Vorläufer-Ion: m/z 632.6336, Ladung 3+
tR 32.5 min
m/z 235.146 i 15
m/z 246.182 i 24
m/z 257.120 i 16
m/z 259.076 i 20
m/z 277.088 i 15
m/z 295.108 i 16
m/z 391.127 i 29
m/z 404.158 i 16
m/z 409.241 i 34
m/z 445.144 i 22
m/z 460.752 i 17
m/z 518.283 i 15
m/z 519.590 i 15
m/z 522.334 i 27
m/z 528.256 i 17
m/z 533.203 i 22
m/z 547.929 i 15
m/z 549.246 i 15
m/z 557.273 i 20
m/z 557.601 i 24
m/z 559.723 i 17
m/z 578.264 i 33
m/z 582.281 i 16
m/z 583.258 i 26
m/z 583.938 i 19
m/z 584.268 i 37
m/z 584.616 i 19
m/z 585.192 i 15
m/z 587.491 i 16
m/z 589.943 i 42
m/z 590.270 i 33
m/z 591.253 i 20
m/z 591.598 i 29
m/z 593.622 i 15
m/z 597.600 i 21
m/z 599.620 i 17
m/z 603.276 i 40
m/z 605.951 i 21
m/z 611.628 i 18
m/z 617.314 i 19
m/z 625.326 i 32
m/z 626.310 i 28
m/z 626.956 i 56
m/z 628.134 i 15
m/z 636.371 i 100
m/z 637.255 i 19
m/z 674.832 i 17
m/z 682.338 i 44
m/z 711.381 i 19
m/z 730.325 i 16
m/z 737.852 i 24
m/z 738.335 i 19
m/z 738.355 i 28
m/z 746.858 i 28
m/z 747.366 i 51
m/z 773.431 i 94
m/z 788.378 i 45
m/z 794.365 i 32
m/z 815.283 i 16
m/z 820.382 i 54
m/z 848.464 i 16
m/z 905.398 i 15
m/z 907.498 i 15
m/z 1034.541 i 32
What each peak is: 246.182 (y2 +VK), 409.241 (y3 +Y), 522.334 (y4 +L), 636.371 (y5 +N), 773.431 (y6 +H), 460.752 (y7^2 +F), 1034.541 (y8 +N), 625.326 (y10^2 +TN), 682.338 (y11^2 +N), 746.858 (y12^2 +E), 820.382 (y13^2 +M[+15.9949]), 589.943 (y14^3 +Q), 257.120 (b3 +AGQ), 404.158 (b4 +M[+15.9949]), 533.203 (b5 +E), 737.852 (y12-H2O^2), 738.355 (y12-NH3^2), 788.378 (y13-CH4SO^2), 626.956 (parent-NH3^3), 391.127 (int(M[+15.9949]EN)), 528.256 (int(HNLY))
Peptide call: AGQM[+15.9949]ENTNNFHNLYVK
Probability: 99%
Close rivals: none
Modified residues: oxidation on M4 | Calculated monoisotopic mass: 1894.8632 Da | Bond coverage: 12 of 15 | Protein's organism: Homo sapiens | Order not shown by the fragments: A1-G2, T7-N8, V15-K16

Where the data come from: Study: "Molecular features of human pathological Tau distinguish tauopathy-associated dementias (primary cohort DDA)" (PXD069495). Organism: Homo sapiens. Recorded for this sample: material: cerebral cortex; clinical group: chronic traumatic encephalopathy; extract: sarkosyl-insoluble fraction. Digestion: trypsin. Spectrometer: timsTOF Pro.